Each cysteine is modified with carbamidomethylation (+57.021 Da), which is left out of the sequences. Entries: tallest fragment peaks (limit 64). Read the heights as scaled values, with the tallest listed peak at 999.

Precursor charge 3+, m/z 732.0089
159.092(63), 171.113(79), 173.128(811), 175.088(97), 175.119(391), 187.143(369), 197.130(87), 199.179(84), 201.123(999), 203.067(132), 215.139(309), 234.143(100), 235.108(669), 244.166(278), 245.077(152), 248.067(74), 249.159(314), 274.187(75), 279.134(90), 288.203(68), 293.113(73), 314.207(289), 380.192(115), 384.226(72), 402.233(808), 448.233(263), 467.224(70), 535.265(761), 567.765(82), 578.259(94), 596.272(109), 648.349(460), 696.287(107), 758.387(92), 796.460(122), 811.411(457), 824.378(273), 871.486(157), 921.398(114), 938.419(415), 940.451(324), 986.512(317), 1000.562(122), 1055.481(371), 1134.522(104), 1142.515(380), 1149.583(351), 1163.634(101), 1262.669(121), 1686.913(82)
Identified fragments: 175.119: y1 +R, 288.203: y2 +L, 448.233: y3 +C, 535.265: y4 +S, 648.349: y5 +L, 811.411: y6 +Y, 940.451: y7 +E, 1055.481: y8 +D, 1142.515: y9 +S, 380.192: b3 +ELH, 467.224: b4 +S, 596.272: b5 +E, 824.378: b7 +LD, 938.419: b8 +N, 578.259: b5-18, 921.398: b8-17, 215.139: a2
ID: ELHSELDNLSDEYLSCLR as its M+1 isotope
Certainty: probable, 90%
Alternative assignments: -
Molecular formula: C92H145N25O35S | Monoisotopic mass: 2192.0056 Da | Matched intensity: 40% | Bonds covered: 14 of 17 | Organism: Homo sapiens | Measured neutral mass: 2193.005 Da (M+1 peak) | Residues the ladder does not order: E1-H3, L6-D7

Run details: The sample analysed here came from Homo sapiens. Sample conditions: clinical group: rheumatoid arthritis; material: CD19+ B cells; method: LC-MS/MS Q Exactive. The proteins had been digested by trypsin. Fragmentation mode: HCD.